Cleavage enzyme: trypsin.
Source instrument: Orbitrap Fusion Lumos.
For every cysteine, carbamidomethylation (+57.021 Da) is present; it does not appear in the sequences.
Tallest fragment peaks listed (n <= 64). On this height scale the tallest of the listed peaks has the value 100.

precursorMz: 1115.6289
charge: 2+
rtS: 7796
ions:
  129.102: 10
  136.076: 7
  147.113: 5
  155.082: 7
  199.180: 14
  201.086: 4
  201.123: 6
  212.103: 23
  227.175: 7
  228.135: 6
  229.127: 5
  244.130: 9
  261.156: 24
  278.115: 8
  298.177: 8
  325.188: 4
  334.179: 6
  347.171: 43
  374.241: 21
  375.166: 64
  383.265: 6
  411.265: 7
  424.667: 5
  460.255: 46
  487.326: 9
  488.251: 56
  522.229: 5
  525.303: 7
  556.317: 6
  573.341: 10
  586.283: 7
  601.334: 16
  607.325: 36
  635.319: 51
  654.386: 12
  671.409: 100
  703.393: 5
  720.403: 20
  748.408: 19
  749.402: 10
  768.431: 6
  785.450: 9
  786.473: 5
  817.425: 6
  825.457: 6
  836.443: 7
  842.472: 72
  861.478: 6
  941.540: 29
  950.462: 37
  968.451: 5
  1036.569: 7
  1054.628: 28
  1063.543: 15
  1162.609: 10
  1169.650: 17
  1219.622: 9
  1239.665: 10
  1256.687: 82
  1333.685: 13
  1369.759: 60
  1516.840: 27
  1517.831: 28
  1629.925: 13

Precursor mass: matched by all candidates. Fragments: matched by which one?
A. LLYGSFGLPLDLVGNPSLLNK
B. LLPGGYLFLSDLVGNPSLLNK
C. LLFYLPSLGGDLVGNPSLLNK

The peptide is LLPGGYLFLSDLVGNPSLLNK (B). b and y ions with a match: 11 for A, 17 for B and 11 for C.

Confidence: 0.99
Annotation:
* 671.409 = y6
* 1256.687 = y12
* 842.472 = y8
* 375.166 = int. PGGY
* 1369.759 = y13
* 488.251 = int. PGGYL
* 635.319 = int. PGGYLF
* 941.540 = y9
* 1517.831 = y14 13C
* 1054.628 = y10
* 1516.840 = y14
* 261.156 = y2
* 212.103 = int. NP
* 374.241 = y3
* 1169.650 = y11
* 601.334 = b6
* 199.180 = a2
* 1629.925 = y15
* 654.386 = y6-NH3
* 129.102 = y1-H2O
* 573.341 = a6
* 1239.665 = y12-NH3
* 785.450 = y7
* 487.326 = y4
* 244.130 = y2-NH3
* 298.177 = int. PSL
* 278.115 = int. GGY
* 136.076 = Y immonium
* 155.082 = int. PG
* 227.175 = b2
* 525.303 = int. PSLLN
* 861.478 = b8
* 228.135 = int. LN
* 768.431 = y7-NH3
* 201.123 = int. LS
* 334.179 = int. GYL
* 147.113 = y1
* 325.188 = int. LPGG